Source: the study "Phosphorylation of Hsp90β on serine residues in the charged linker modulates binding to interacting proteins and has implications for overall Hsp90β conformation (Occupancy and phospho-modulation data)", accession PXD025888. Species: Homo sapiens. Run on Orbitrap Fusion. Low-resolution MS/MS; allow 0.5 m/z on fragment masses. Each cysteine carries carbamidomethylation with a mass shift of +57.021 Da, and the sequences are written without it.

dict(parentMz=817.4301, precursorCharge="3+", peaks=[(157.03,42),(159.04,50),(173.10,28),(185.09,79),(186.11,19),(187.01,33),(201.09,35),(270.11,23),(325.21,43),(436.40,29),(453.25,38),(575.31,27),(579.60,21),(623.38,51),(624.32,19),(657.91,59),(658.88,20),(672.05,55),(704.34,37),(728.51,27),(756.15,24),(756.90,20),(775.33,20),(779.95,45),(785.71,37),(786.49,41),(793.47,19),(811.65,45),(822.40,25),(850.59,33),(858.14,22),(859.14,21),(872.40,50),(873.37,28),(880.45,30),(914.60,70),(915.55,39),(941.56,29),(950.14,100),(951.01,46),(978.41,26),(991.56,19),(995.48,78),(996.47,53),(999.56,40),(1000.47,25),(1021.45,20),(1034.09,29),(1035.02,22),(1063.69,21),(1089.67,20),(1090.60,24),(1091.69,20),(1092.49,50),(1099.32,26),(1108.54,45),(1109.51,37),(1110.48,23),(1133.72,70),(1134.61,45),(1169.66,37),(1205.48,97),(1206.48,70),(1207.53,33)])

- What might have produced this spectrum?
  * LAAQENR[Label:13C(6)15N(4)]PVTDHLDEQAVQGLK[Label:13C(6)15N(2)] (99%)

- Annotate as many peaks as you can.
  157.03 a2 | 185.09 b2 | 325.21 y3 | 453.25 y4 | 623.38 y6 | 624.32 y6 isotope | 672.05 b12²⁺ | 728.51 b13²⁺ | 756.15 y20³⁺ | 775.33 b7-H2O | 779.95 y21³⁺ | 785.71 b14²⁺ | 793.47 b7 | 811.65 parent-H2O³⁺ | 850.59 b15²⁺ | 872.40 b8-H2O | 880.45 y8 | 914.60 b16²⁺ | 950.14 b17²⁺ | 978.41 y9-NH3 | 995.48 y9 | 996.47 y9 isotope | 999.56 b18²⁺ | 1034.09 y18²⁺ | 1063.69 b19²⁺ | 1090.60 b10 | 1091.69 b10 isotope | 1092.49 b20²⁺ | 1108.54 y10 | 1109.51 y10 isotope | 1133.72 y20²⁺

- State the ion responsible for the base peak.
  m/z 950.14 represents b17²⁺, namely the first 17 residues (LAAQENRPVTDHLDEQA), charge 2+.